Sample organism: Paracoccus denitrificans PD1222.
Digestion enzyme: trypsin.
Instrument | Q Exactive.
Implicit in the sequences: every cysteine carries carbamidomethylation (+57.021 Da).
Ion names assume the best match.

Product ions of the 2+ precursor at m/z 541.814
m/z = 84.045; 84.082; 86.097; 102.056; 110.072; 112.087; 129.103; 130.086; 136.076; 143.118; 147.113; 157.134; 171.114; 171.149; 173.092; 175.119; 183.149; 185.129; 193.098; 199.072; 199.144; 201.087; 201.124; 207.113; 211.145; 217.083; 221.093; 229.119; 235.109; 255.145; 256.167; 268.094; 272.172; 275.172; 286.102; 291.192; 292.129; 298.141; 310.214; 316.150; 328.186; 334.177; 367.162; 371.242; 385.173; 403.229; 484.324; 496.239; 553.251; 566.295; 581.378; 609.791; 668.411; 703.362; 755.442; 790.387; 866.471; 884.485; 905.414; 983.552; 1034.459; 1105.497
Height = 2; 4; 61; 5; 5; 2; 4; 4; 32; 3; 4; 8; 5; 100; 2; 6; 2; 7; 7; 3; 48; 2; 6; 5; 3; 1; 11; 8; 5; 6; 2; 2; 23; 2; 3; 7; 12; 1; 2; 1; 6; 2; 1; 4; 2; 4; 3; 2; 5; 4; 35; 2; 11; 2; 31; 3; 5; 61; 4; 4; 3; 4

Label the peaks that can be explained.
y1 175.119
y2 272.172
y3 371.242
y4 484.324
y5 581.378
y5^2+ 291.192
y6 668.411
y7 755.442
y8 884.485
y9 983.552
b2 199.144
b3 328.186
y2-17 255.145
y8-18 866.471
a2 171.149
int(PL-28) 183.149
int(ES-18) 199.072
int(VE-28) 201.124
int(PL) 211.145
int(ES) 217.083
int(VE) 229.119
int(VES-18) 298.141
int(PLV) 310.214
int(VES) 316.150
E-18 immonium 84.045
L/I immonium 86.097
E immonium 102.056
R-17 immonium 112.087

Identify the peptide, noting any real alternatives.
VVESSPLVPR
Conf.: 99%
Further peaks fit a co-eluting peptide: IGYALAEDSHYGAGAK, 3+, precursor 541.60. Ions: y1 147.113, b2 171.114, y3 275.172, b3 334.177, y5 403.229, y6 566.295, y8 790.387, y9 905.414, y10 1034.459, y11 1105.497